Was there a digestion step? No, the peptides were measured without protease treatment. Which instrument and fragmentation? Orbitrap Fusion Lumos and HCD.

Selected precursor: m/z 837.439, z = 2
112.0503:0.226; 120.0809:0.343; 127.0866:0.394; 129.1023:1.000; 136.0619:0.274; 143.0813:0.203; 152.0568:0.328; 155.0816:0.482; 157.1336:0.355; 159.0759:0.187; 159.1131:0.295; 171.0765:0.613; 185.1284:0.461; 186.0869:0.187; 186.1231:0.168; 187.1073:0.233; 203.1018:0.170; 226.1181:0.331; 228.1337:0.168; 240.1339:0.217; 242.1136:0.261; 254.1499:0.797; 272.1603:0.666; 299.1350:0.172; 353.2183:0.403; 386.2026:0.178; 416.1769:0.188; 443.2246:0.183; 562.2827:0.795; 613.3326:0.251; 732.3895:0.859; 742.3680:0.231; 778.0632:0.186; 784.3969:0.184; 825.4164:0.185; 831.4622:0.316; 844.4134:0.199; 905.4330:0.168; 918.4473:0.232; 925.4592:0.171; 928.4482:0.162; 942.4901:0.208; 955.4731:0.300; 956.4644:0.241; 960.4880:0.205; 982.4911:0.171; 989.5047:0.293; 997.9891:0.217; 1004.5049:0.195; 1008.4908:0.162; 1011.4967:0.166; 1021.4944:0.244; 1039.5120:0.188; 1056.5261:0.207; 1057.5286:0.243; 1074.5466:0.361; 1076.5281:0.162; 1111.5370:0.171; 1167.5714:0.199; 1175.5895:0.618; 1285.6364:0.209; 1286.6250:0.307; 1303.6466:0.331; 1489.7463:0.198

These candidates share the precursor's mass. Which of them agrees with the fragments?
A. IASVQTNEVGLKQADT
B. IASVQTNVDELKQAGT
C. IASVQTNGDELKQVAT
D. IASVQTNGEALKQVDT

A

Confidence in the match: 99%
Fragment matches:
157.1336  a2
159.0759  internal AS
159.1131  internal SV-CO
185.1284  b2
187.1073  internal SV
228.1337  internal VQ
254.1499  b3-H2O
272.1603  b3
353.2183  b4-H2O
386.2026  internal ASVQ
416.1769  y4-H2O
443.2246  internal VQTN
562.2827  y5
732.3895  y7
825.4164  b8-H2O
831.4622  y8
925.4592  b9-NH3
942.4901  b9
982.4911  b10-NH3
1056.5261  y10-H2O
1057.5286  y10-H2O isotope
1074.5466  y10
1175.5895  y11
1285.6364  y12-H2O
1286.6250  y12-NH3
1303.6466  y12
1489.7463  y14